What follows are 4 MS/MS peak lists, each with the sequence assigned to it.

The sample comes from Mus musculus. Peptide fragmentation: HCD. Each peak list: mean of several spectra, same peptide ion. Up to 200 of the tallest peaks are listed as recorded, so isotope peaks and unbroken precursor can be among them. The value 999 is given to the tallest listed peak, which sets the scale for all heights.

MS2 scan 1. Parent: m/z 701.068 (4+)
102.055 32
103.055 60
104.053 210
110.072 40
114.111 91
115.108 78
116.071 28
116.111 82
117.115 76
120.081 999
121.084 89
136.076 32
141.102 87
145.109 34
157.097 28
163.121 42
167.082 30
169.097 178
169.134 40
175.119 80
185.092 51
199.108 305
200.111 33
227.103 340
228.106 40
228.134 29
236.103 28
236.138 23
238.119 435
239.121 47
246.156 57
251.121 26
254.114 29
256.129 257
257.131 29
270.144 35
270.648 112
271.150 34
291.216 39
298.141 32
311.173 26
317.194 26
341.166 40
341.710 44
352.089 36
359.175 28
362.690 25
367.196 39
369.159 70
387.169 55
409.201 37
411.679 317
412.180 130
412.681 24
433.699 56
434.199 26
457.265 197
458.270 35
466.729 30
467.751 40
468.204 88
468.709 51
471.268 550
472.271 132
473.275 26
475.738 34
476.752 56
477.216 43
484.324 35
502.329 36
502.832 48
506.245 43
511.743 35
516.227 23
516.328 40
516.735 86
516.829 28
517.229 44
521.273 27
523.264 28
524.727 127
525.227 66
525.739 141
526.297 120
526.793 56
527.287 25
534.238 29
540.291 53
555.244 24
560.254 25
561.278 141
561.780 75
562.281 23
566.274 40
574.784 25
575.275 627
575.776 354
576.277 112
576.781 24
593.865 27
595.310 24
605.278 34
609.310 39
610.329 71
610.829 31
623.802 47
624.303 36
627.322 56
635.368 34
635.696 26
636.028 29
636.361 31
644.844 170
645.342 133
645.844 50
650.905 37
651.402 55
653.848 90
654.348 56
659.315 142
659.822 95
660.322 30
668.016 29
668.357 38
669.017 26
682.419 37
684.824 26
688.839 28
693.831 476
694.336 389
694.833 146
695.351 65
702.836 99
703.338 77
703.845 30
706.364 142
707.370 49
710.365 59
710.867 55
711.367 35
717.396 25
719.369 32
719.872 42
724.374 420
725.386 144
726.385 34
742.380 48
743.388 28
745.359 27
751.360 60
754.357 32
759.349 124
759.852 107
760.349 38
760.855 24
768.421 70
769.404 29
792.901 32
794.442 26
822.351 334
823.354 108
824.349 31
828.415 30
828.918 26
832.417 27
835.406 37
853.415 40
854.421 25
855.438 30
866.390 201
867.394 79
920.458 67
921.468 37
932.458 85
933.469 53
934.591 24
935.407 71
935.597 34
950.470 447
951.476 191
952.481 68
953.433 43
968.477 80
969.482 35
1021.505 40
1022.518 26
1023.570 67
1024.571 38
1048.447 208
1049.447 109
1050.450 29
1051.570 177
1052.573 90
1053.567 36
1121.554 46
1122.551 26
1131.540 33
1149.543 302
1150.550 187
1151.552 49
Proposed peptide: (+144.10)-SRS(+79.97)PVDSPVPASMFAPEPSS(+79.97)PGAAR (fairly confident); else (+144.10)-S(+79.97)RSPVDSPVPASMFAPEPSS(+79.97)PGAAR (doubtful)
Elemental formula: C111[13C]3H183N32[15N]O43P2S; From protein: GTP-binding protein 1 (Gtpbp1, O08582); Location: 6-30; Species: Mus musculus
Fragment annotation (best match): immonium E (102.055), immonium M (104.053), reporter (114.111), reporter (115.108), reporter (116.111), reporter (117.115), immonium F (120.081), immonium F iso1 (121.084), PA-CO internal (141.102), whole tag (145.109), SP-CO internal (157.097), SP-H2O internal (167.082), PA internal (169.097), y1 (175.119), SP internal (185.092), PE-CO internal (199.108), PE-CO internal iso1 (200.111), PE internal (227.103), PE internal iso1 (228.106), y5++ (236.138), PAS-H2O internal (238.119), PAS-H2O internal iso1 (239.121), y2 (246.156), PAS internal (256.129), PAS internal iso1 (257.131), y6-H3PO4++ (270.648), y6-H3PO4++ iso1 (271.150), APE internal (298.141), y3 (317.194), PSS(+79.97) internal (352.089), y8-H3PO4++ (362.690), PASM internal (387.169), y8++ (411.679), y8++ iso1 (412.180), y8++ iso2 (412.681), b6++ (433.699), b6++ iso1 (434.199), b3-H3PO4 (457.265), b3-H3PO4 iso1 (458.270), b7-H2O++ (468.204), b7-H2O++ iso1 (468.709), y5 (471.268), y5 iso1 (472.271), y5 iso2 (473.275), y10-H3PO4++ (475.738), b8-H3PO4++ (476.752), b7++ (477.216), b8-H2O++ (516.735), b8-NH3++ (517.229), y10++ (524.727), y10++ iso1 (525.227), b8++ (525.739), PASMF internal (534.238), y6-H3PO4 (540.291), b3 (555.244), b9-H2O++ (566.274), b9++ (575.275), b9++ iso1 (575.776), b9++ iso2 (576.277), b9++ iso3 (576.781), PVDSPV internal (595.310), PASMFA internal (605.278), b11-H3PO4++ (610.329), b11-H3PO4++ iso1 (610.829), b10++ (623.802), b10++ iso1 (624.303), y7-H3PO4 (627.322), b12-H3PO4++ (653.848), b12-H3PO4++ iso1 (654.348), b11++ (659.315), b11++ iso1 (659.822), b11++ iso2 (660.322), b12-H2O++ (693.831), b12-H2O++ iso1 (694.336), b12-H2O++ iso2 (694.833), b12++ (702.836), b12++ iso1 (703.338), b12++ iso2 (703.845), b13-H3PO4++ (719.369), b13-H3PO4++ iso1 (719.872), y8-H3PO4 (724.374), y8-H3PO4 iso1 (725.386), y8-H3PO4 iso2 (726.385), b5 (751.360), b13-H2O++ (759.349), b13-H2O++ iso1 (759.852), b13-H2O++ iso2 (760.349), b13-H2O++ iso3 (760.855), b14-H3PO4++ (792.901), y8 (822.351), y8 iso1 (823.354), y8 iso2 (824.349), b15-H3PO4++ (828.415), b15-H3PO4++ iso1 (828.918), y9-H3PO4 (853.415), y9-H3PO4 iso1 (854.421), b7-H3PO4 (855.438), b6 (866.390), b6 iso1 (867.394), b7-H2O (935.407), y10-H3PO4 (950.470), y10-H3PO4 iso1 (951.476), y10-H3PO4 iso2 (952.481), y11-H3PO4 (1021.505), y11-H3PO4 iso1 (1022.518), y10 (1048.447), y10 iso1 (1049.447), y10 iso2 (1050.450), b9-H3PO4 (1051.570), b9-H3PO4 iso1 (1052.573), b9-H3PO4 iso2 (1053.567), a9 (1121.554), a9 iso1 (1122.551), b9-H2O (1131.540), b9 (1149.543), b9 iso1 (1150.550), b9 iso2 (1151.552)

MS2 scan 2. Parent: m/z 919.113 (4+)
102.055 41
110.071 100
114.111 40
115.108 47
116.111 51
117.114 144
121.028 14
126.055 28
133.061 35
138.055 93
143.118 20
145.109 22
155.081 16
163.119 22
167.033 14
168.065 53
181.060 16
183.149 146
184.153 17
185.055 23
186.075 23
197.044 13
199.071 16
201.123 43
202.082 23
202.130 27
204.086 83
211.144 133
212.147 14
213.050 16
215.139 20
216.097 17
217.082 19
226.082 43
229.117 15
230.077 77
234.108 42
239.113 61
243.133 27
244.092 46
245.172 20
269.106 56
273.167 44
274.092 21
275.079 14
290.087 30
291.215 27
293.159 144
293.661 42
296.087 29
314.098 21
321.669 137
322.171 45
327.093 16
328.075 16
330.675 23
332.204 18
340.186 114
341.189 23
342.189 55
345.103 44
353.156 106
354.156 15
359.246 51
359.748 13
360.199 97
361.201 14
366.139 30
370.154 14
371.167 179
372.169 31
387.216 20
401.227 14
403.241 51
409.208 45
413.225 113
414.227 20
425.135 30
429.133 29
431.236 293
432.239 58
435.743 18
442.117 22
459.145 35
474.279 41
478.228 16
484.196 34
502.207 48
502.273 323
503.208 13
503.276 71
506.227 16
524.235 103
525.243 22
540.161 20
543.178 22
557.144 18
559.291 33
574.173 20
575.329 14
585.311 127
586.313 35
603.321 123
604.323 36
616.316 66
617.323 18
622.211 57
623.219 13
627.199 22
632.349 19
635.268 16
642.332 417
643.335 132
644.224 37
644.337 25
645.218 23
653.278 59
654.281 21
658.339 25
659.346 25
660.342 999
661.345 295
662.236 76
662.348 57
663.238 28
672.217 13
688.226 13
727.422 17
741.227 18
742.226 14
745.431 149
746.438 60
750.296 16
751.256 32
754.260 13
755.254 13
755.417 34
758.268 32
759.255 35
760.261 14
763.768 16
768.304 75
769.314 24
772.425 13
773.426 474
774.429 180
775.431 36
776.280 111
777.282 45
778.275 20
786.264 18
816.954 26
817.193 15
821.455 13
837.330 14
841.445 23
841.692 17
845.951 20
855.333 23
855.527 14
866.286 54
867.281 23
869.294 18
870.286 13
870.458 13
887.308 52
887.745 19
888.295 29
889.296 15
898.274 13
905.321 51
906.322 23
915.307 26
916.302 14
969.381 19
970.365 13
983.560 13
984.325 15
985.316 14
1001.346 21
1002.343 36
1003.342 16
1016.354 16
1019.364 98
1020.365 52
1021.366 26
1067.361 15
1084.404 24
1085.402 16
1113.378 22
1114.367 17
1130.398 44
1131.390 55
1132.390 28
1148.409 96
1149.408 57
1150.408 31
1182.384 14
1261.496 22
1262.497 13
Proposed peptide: (+144.10)-GASAATGIPLES(+79.97)DEDSNDNDNDLENENC(+57.02)MHTN (fairly confident); else (+144.10)-GASAATGIPLESDEDS(+79.97)NDNDNDLENENC(+57.02)MHTN (doubtful)
Elemental formula: C137[13C]3H218N42[15N]O67PS2; From protein: Ubiquitin carboxyl-terminal hydrolase 15 (Usp15, Q8R5H1); Location: 950-981; Species: Mus musculus
Fragment annotation (best match): immonium E (102.055), immonium H (110.071), reporter (114.111), reporter (115.108), reporter (116.111), reporter (117.114), y1 (133.061), whole tag (145.109), IP-CO internal (183.149), IP-CO internal iso1 (184.153), DL-CO internal (201.123), SN internal (202.082), b1 (202.130), IP internal (211.144), IP internal iso1 (212.147), LE-CO internal (215.139), y2-H2O (216.097), y2-NH3 (217.082), EN-H2O internal (226.082), DL internal (229.117), ND internal (230.077), y2 (234.108), HT internal (239.113), LE internal (243.133), EN internal (244.092), a2 (245.172), MH internal (269.106), b2 (273.167), NC(+57.02) internal (275.079), PLE-H2O internal (322.171), a3 (332.204), PLE internal (340.186), PLE internal iso1 (341.189), b3-H2O (342.189), DND internal (345.103), y3-H2O (353.156), y3-H2O iso1 (354.156), b3 (360.199), b3 iso1 (361.201), MHT internal (370.154), y3 (371.167), y3 iso1 (372.169), a4 (403.241), b4-H2O (413.225), b4-H2O iso1 (414.227), C(+57.02)MH internal (429.133), b4 (431.236), b4 iso1 (432.239), NDND internal (459.145), a5 (474.279), y4-H2O (484.196), y4 (502.207), b5 (502.273), y4 iso1 (503.208), b5 iso1 (503.276), NC(+57.02)MH internal (543.178), a6 (575.329), b6-H2O (585.311), b6-H2O iso1 (586.313), b6 (603.321), b6 iso1 (604.323), PLES(+79.97)D internal (622.211), PLES(+79.97)D internal iso1 (623.219), a7 (632.349), b7-H2O (642.332), b7-H2O iso1 (643.335), y5-H2O (644.224), b7-H2O iso2 (644.337), y5-H2O iso1 (645.218), b7 (660.342), b7 iso1 (661.345), y5 (662.236), b7 iso2 (662.348), y5 iso1 (663.238), a8 (745.431), a8 iso1 (746.438), PLES(+79.97)DE internal (751.256), b8-H2O (755.417), y6-H2O (758.268), y6-NH3 (759.255), y6-NH3 iso1 (760.261), b8 (773.426), b8 iso1 (774.429), b8 iso2 (775.431), y6 (776.280), y6 iso1 (777.282), y6 iso2 (778.275), y7-H2O (887.308), y7-NH3 (888.295), y7-NH3 iso1 (889.296), y7 (905.321), y7 iso1 (906.322), b10 (983.560), y8-H2O (1001.346), y8-NH3 (1002.343), y8-NH3 iso1 (1003.342), y8 (1019.364), y8 iso1 (1020.365), y8 iso2 (1021.366), y18-NH3++ (1067.361), y9-H2O (1130.398), y9-NH3 (1131.390), y9-NH3 iso1 (1132.390), y9 (1148.409), y9 iso1 (1149.408), y9 iso2 (1150.408), y10 (1261.496), y10 iso1 (1262.497)

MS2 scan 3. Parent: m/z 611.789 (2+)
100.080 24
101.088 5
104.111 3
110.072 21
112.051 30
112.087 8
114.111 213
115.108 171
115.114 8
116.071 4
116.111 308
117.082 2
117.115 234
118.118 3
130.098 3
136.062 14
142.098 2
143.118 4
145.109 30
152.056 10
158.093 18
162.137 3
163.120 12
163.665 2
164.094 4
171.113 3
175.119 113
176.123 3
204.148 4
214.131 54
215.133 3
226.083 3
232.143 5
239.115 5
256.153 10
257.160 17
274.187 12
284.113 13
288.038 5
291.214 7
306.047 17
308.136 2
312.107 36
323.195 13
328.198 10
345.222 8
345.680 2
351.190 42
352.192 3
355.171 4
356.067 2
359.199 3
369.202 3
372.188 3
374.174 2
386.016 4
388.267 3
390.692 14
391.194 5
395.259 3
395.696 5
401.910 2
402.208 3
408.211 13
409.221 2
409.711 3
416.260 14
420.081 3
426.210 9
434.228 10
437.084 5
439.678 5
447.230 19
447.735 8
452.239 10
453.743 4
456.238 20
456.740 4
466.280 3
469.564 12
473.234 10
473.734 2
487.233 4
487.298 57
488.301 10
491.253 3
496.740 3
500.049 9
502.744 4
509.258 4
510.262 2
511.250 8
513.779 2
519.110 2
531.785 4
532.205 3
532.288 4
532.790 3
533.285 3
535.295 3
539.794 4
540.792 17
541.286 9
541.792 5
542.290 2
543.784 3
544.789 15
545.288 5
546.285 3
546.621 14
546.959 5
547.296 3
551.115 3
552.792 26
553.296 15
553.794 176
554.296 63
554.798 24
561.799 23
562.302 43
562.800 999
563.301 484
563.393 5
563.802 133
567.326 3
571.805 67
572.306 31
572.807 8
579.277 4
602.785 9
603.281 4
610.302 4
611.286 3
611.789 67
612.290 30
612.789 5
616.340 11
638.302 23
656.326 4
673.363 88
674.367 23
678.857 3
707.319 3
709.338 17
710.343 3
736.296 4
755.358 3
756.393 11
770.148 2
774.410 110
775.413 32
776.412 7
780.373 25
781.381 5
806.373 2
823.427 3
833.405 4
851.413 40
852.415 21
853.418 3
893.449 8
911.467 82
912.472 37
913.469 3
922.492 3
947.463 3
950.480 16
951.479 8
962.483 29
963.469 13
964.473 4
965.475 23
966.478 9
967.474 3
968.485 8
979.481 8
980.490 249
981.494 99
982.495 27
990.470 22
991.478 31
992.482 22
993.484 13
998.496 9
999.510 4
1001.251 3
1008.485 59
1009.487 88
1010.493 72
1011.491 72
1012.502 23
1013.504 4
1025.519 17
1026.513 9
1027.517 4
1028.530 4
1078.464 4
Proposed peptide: (+144.10)-S(+79.97)HTGEAAAVR (confident)
Elemental formula: C44[13C]3H80N16[15N]O19P; From protein: Bcl-2-like protein 13 (Bcl2l13, P59017); Location: 387-396; Species: Mus musculus
Fragment annotation: immonium H (110.072), immonium R-NH3 (112.087), reporter (114.111), reporter (115.108), reporter (115.114), reporter (116.111), reporter (117.115), reporter iso1 (118.118), AV-CO internal (143.118), whole tag (145.109), y1-NH3 (158.093), AV internal (171.113), y1 (175.119), y1 iso1 (176.123), HT internal (239.115), y2-NH3 (257.160), y2 (274.187), a1 (284.113), b1 (312.107), y3-NH3 (328.198), y3 (345.222), b2-H3PO4 (351.190), b2-H3PO4 iso1 (352.192), b6-H3PO4++ (355.171), b7-H3PO4++ (390.692), b7-H3PO4++ iso1 (391.194), y4 (416.260), b8-H3PO4++ (426.210), b7++ (439.678), y9-H2O++ (447.230), y9-H2O++ iso1 (447.735), b3-H3PO4 (452.239), y9++ (456.238), y9++ iso1 (456.740), y5 (487.298), y5 iso1 (488.301), b4-H3PO4 (509.258), b4-H3PO4 iso1 (510.262), b3-H2O (532.205), p-H3PO4++ (562.800), p-H3PO4++ iso1 (563.301), p-H3PO4++ iso2 (563.802), p-H2O++ (602.785), p-H2O++ iso1 (603.281), p++ (611.789), p++ iso1 (612.290), p++ iso2 (612.789), y6 (616.340), b5-H3PO4 (638.302), y7 (673.363), y7 iso1 (674.367), b6-H3PO4 (709.338), b6-H3PO4 iso1 (710.343), y8-H2O (756.393), y8 (774.410), y8 iso1 (775.413), y8 iso2 (776.412), b7-H3PO4 (780.373), b7-H3PO4 iso1 (781.381), b8-H3PO4 (851.413), b8-H3PO4 iso1 (852.415), b8-H3PO4 iso2 (853.418), y9-H2O (893.449), y9 (911.467), y9 iso1 (912.472), y9 iso2 (913.469), b9-H3PO4 (950.480), b9-H3PO4 iso1 (951.479)

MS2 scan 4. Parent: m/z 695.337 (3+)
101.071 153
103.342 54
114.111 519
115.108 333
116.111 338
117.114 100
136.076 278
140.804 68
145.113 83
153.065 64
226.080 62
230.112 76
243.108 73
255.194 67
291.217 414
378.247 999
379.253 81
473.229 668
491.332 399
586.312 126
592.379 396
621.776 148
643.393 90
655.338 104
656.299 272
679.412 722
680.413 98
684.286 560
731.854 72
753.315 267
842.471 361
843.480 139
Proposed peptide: (+144.10)-QS(+79.97)MLSTQNQYSTLSK(+144.10) (confident)
Elemental formula: C79[13C]6H143N22[15N]2O32PS; From protein: Serine/threonine-protein kinase N2 (Pkn2, Q8BWW9); Location: 308-322; Species: Mus musculus
Fragment annotation: immonium Q (101.071), reporter (114.111), reporter (115.108), reporter (116.111), reporter (117.114), immonium Y (136.076), whole tag (145.113), TQ internal (230.112), QN internal (243.108), y1 (291.217), y2 (378.247), y2 iso1 (379.253), b3-H3PO4 (473.229), y3 (491.332), b4-H3PO4 (586.312), y4 (592.379), a4 (656.299), y5 (679.412), y5 iso1 (680.413), b4 (684.286), b5-H2O (753.315), y6 (842.471), y6 iso1 (843.480)